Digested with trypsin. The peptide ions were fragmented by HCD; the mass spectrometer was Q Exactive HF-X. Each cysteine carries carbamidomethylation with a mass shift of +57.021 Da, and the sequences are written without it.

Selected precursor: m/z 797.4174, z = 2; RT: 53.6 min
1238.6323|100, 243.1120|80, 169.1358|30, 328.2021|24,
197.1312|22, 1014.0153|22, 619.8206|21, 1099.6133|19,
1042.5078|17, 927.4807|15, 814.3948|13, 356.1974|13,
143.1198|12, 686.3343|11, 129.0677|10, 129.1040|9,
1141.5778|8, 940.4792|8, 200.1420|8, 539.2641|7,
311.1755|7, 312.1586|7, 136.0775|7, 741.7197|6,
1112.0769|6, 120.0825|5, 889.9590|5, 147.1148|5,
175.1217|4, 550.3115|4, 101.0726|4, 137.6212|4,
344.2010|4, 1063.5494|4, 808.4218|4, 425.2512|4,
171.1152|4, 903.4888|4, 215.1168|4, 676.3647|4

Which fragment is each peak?
175.1217 y1 +R, 539.2641 y4 +SNY, 686.3343 y5 +F, 814.3948 y6 +Q, 927.4807 y7 +L, 1042.5078 y8 +D, 1141.5778 y9 +V, 1238.6323 y10 +P, 619.8206 y10²⁺, 676.3647 y11²⁺ +L, 129.0677 b2 +GA, 243.1120 b3 +N, 356.1974 b4 +L, 101.0726 a2, 215.1168 a3, 328.2021 a4, 169.1358 PV-CO internal, 197.1312 PV internal, 312.1586 PVD internal, 120.0825 Imm-F, 136.0775 Imm-Y

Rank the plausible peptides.
GANLPVDLQFSNYR
Reliability: 99%

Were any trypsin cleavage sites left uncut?
None.

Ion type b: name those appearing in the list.
b2, b3 and b4.

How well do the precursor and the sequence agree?
The expected m/z is 797.4046, making the error +16.0 ppm.

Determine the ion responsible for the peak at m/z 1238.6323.
The ion observed at m/z 1238.6323 is y10. It represents the last 10 residues (PVDLQFSNYR), charge 1+.